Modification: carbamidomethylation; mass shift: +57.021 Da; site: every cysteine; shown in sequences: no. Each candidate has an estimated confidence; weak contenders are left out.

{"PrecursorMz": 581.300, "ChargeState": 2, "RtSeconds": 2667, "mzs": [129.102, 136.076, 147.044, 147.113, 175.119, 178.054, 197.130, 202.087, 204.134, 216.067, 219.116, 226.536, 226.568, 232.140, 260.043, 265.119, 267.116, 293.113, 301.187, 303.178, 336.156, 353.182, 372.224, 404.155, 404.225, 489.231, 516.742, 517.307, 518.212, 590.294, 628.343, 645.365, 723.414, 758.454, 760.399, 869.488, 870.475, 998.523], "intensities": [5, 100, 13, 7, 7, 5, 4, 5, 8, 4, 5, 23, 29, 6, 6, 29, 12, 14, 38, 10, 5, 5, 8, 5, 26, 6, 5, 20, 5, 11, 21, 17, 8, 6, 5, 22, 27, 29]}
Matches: none found

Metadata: Digest: trypsin. Instrument for these spectra: Orbitrap Exploris 480.